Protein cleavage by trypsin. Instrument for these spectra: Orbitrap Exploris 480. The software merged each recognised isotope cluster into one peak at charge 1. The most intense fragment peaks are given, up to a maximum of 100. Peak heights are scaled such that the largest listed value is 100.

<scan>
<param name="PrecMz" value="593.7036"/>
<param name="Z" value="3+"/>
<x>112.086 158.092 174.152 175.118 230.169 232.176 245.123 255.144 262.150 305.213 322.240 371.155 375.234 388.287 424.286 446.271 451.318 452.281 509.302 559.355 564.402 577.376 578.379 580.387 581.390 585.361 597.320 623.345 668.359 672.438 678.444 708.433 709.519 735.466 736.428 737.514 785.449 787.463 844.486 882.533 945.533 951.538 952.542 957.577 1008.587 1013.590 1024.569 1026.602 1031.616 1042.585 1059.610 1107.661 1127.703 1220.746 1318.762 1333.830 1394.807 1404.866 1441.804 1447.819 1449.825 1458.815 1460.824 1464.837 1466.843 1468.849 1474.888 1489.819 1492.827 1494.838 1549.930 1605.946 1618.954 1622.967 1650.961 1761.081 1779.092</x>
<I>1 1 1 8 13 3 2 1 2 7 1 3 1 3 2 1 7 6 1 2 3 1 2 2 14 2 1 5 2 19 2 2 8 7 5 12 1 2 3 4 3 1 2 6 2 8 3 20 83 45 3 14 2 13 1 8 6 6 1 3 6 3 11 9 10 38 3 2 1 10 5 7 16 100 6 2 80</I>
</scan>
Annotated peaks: 112.086 immonium R-NH3; 158.092 y1-NH3; 175.118 y1; 245.123 y2-NH3; 262.150 y2; 305.213 cleaved tag; 371.155 internal-PTGD; 375.234 y3; 446.271 y4; 559.355 y5; 597.320 internal-PTGDIL; 672.438 y6; 709.519 a1; 737.514 b1; 787.463 y7; 844.486 y8; 945.533 y9; 1024.569 y10-H2O; 1042.585 y10; 1107.661 b5; 1220.746 b6; 1333.830 b7; 1404.866 b8; 1779.092 prec
Peptide candidates: {"[TMTpro]-K[TMTpro]PTGDILAISR": "99%"}
Mods: a TMTpro tag on the N-terminus and a TMTpro tag on K1 | Elemental formula: C67[13C]14H141N17[15N]4O22 | Monoisotopic mass: 1778.0911 Da | Precursor mass error: -1.2 ppm | Intensity explained: 35% | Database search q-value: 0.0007 | Neutral mass: 1778.089 Da